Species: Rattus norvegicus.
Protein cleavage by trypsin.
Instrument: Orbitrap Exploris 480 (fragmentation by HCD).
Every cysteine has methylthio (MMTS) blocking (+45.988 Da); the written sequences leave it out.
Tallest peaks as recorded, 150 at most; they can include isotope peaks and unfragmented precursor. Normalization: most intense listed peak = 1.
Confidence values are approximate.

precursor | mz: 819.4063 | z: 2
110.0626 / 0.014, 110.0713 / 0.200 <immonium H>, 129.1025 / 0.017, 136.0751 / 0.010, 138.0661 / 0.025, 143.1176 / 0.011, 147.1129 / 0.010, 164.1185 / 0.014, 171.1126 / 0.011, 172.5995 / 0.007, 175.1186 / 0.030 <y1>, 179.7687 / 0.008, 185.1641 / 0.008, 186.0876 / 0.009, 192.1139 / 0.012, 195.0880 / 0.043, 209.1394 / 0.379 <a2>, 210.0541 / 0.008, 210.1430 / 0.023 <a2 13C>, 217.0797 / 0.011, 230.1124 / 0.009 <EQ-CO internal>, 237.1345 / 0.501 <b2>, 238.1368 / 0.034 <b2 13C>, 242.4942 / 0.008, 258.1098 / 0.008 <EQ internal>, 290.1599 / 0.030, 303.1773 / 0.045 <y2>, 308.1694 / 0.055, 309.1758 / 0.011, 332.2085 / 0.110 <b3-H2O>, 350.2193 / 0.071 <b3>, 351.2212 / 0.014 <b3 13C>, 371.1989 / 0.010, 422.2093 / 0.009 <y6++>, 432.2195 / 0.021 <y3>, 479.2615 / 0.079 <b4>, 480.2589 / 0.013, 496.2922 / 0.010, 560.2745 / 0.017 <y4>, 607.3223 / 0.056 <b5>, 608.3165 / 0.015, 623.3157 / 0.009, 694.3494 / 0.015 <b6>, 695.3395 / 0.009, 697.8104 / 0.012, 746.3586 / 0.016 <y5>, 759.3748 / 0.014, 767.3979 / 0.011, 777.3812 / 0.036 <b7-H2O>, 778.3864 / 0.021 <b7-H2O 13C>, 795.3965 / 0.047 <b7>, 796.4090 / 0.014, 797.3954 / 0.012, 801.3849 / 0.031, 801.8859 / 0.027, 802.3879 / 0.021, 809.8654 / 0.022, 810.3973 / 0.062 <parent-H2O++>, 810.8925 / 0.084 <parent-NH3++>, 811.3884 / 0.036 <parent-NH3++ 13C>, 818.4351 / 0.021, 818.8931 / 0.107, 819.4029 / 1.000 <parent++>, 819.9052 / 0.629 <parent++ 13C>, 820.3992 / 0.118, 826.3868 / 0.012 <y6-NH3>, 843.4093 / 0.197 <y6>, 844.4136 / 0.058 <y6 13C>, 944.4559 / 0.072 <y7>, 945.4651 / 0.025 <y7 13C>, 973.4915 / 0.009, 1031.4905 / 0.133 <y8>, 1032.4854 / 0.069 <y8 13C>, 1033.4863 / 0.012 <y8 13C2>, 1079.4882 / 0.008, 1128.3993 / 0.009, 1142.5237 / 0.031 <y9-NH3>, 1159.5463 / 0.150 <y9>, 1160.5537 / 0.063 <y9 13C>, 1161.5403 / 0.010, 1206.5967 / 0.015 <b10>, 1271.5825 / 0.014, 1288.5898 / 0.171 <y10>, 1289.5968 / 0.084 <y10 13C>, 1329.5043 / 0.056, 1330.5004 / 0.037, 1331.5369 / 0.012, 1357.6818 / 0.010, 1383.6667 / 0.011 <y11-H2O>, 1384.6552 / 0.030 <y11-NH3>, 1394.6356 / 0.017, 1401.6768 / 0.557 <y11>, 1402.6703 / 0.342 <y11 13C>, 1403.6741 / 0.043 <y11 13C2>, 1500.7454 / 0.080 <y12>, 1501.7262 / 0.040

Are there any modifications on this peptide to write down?
No reportable modification.

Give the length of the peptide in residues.
Residue count: 13.

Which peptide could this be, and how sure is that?
HVLEQSTPWQEQR
Confidence: 99%
Could also be: none

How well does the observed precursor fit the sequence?
The expected m/z is 819.4052, making the error +1.4 ppm.

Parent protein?
Gasdermin domain containing 1 (Predicted), isoform CRA_a (Gsdmd, A6HS22), residues 411 to 423.